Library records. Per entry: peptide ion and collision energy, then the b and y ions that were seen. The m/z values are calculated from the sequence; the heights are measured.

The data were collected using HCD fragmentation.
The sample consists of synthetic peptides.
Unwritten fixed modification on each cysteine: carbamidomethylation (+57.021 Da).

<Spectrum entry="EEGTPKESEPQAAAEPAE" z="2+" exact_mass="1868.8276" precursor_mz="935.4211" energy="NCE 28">
<mz>148.060 219.098 259.092 316.150 417.162 445.193 516.230 542.743 587.267 606.773 642.291 658.304 677.810 713.328 727.344 771.352 777.850 777.868 806.378 826.376 858.384 861.894 883.416 987.427 1084.479 1212.538 1283.575 1354.612 1425.649 1453.681 1554.692</mz>
<intensity>2 12 2 100 3 9 2 1 2 4 11 1 10 7 2 2 4 4 1 1 2 1 5 13 1 3 4 5 7 3 25</intensity>
<assignment>"y1" "y2" "b2" "y3" "b4" "y4" "y5" "b10^2+" "y6" "b11^2+" "b12^2+" "y7" "b13^2+" "b14^2+" "y14^2+" "b7" "b15^2+" "y15^2+" "y16^2+" "b16^2+" "b8" "b17^2+" "y9" "b9" "b10" "b11" "b12" "b13" "b14" "y14" "b15"</assignment>
</Spectrum>

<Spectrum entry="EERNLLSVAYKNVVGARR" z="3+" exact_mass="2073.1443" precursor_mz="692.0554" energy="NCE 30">
<mz>175.119 230.143 259.092 279.677 329.211 331.220 378.206 386.233 402.257 415.194 421.722 450.280 459.279 471.256 506.775 529.237 531.812 558.347 567.331 588.306 616.865 642.321 652.354 657.415 660.381 709.375 716.923 755.405 758.910 771.458 773.465 830.486 842.437 899.553 941.505 950.524 1012.542 1062.617 1175.605 1303.700</mz>
<intensity>100 2 4 4 6 2 3 19 8 14 6 26 31 7 6 8 19 43 19 2 14 8 7 21 47 32 44 19 18 38 18 36 16 10 21 55 39 4 28 8</intensity>
<assignment>"y1" "y4^2+" "b2" "y5^2+" "y6^2+" "y2" "b6^2+" "y7^2+" "y3" "b3" "b7^2+" "y8^2+" "y4" "b8^2+" "b9^2+" "b4" "y9^2+" "y5" "y10^2+" "b10^2+" "y11^2+" "b5" "b11^2+" "y6" "y12^2+" "b12^2+" "y13^2+" "b6" "b13^2+" "y7" "y14^2+" "y15^2+" "b7" "y8" "b8" "b17^2+" "b9" "y9" "b10" "b11"</assignment>
</Spectrum>

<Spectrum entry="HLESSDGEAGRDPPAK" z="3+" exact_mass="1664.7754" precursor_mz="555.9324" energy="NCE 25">
<mz>147.113 251.150 315.203 406.225 412.255 499.257 627.771 669.284 676.297 708.323 724.824 760.342 764.866 855.348</mz>
<intensity>3 13 1 6 63 5 100 4 4 14 1 7 8 2</intensity>
<assignment>"y1" "b2" "y3" "y8^2+" "y4" "y10^2+" "b12^2+" "b6" "b13^2+" "y14^2+" "b14^2+" "b15^2+" "y15^2+" "b8"</assignment>
</Spectrum>

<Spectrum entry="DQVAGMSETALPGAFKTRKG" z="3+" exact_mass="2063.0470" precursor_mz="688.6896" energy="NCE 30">
<mz>244.093 343.161 414.198 461.283 471.220 481.283 537.825 573.343 589.378 623.867 688.388 689.292 731.904 736.446 797.424 807.484 825.935 861.454 864.505 910.988 961.558 1074.642 1145.679 1246.727</mz>
<intensity>100 30 6 2 3 15 3 2 2 8 13 41 25 4 9 2 50 70 3 29 66 7 6 4</intensity>
<assignment>"b2" "b3" "b4" "y4" "b5" "y9^2+" "y10^2+" "y11^2+" "y5" "y12^2+" "y13^2+" "b7" "y14^2+" "y6" "y15^2+" "y7" "y16^2+" "y17^2+" "y8" "y18^2+" "y9" "y10" "y11" "y12"</assignment>
</Spectrum>

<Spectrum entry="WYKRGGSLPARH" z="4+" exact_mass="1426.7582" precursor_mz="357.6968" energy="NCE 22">
<mz>156.077 240.638 312.178 360.212 383.215 414.567 418.214 424.904 474.756 475.768 480.268 539.815</mz>
<intensity>72 84 6 22 34 74 15 8 21 5 100 5</intensity>
<assignment>"y1" "y4^2+" "y2" "y10^3+" "y3" "y11^3+" "b7^2+" "b11^3+" "b8^2+" "y9^2+" "y4" "y10^2+"</assignment>
</Spectrum>

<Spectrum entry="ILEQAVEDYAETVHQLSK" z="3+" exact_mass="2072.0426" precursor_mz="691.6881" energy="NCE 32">
<mz>147.113 227.175 234.145 347.229 356.218 406.735 471.256 475.287 484.277 506.775 555.314 588.306 612.346 645.820 654.382 710.341 711.415 759.875 795.394 812.462 859.423 898.452 923.945 941.505 980.487 1012.542 1175.605 1290.632 1419.675 1518.743 1589.781</mz>
<intensity>20 100 42 20 22 6 7 30 10 10 11 23 70 19 4 46 15 38 44 44 18 8 31 42 15 53 27 33 44 11 11</intensity>
<assignment>"y1" "b2" "y2" "y3" "b3" "y7^2+" "y8^2+" "y4" "b4" "y9^2+" "b5" "y10^2+" "y5" "y11^2+" "b6" "y12^2+" "y6" "y13^2+" "y14^2+" "y7" "y15^2+" "b8" "y16^2+" "y8" "y17^2+" "y9" "y10" "y11" "y12" "y13" "y14"</assignment>
</Spectrum>